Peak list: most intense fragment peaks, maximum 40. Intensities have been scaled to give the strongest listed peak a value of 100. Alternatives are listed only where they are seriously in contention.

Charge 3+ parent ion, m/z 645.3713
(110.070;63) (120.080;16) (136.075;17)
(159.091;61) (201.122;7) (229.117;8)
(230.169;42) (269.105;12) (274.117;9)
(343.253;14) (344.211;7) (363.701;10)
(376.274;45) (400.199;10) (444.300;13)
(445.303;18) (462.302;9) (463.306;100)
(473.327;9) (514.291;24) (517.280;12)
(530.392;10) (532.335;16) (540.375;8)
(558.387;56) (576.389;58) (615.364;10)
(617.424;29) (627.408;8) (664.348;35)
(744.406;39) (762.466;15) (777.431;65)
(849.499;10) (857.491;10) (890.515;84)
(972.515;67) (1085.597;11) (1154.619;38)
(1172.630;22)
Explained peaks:
y1 376.274
y2 463.306
y3 576.389
y4 762.466
y5 849.499
b1 344.211
b4 615.364
b5 744.406
b6 857.491
b7 972.515
b8 1085.597
b9 1172.630
b9-H2O 1154.619
int(LS) 201.122
int(LD) 229.117
int(SW) 274.117
immonium W 159.091
intact tag 230.169
Sequence: [TMT6plex]-NLGTELDLSWISK[TMT6plex] (confidence 99%)
Elemental formula: C82[13C]8H146N18[15N]2O26
Monoisotopic mass: 1933.0926 Da
Matched intensity: 51%
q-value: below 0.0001

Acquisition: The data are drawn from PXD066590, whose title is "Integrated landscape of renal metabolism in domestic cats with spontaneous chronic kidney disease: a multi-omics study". Origin (species): Felis catus. Recorded for this sample: material: kidney cortex. Digestion enzyme: trypsin. Mass spectrometer used: Orbitrap Fusion Lumos.